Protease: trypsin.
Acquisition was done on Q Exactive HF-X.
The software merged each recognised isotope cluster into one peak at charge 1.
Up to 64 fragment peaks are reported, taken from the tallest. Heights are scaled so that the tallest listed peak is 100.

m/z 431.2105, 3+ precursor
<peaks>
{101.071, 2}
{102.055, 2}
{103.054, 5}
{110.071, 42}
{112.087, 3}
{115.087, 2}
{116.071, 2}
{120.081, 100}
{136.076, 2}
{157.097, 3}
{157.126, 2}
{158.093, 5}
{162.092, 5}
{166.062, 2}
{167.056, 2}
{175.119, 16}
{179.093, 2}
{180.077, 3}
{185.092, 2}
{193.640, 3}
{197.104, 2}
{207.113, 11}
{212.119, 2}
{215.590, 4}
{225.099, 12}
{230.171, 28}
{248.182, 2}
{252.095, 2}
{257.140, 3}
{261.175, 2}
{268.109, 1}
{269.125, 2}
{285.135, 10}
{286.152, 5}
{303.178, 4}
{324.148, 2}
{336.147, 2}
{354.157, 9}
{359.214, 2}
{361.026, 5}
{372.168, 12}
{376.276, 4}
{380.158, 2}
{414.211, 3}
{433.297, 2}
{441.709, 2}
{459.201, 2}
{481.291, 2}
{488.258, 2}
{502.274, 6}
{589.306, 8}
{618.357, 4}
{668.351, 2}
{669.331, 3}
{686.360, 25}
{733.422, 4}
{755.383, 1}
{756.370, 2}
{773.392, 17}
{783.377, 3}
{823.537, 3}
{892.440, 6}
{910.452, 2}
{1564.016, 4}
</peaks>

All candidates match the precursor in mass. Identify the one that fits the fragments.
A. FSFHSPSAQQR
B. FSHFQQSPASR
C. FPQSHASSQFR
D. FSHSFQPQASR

FSFHSPSAQQR, candidate A. Match counts for b and y ions: 7 for A, 4 for B, 1 for C and 4 for D.

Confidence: near certain, 99%
Ions assigned: [(101.071, "Imm-Q"), (110.071, "Imm-H"), (112.087, "Imm-R-NH3"), (120.081, "Imm-F"), (157.097, "int. SP-CO"), (158.093, "y1-NH3"), (175.119, "y1"), (185.092, "int. SP"), (197.104, "int. HS-CO"), (207.113, "a2"), (225.099, "int. HS"), (257.140, "int. FH-CO"), (285.135, "int. FH"), (286.152, "y2-NH3"), (303.178, "y2"), (354.157, "int. SFH-H2O"), (372.168, "int. SFH"), (414.211, "y3-NH3"), (459.201, "int. SFHS"), (502.274, "y4"), (589.306, "y5"), (668.351, "y6-H2O"), (669.331, "y6-NH3"), (686.360, "y6"), (755.383, "y7-H2O"), (756.370, "y7-NH3"), (773.392, "y7"), (892.440, "y8-H2O"), (910.452, "y8")]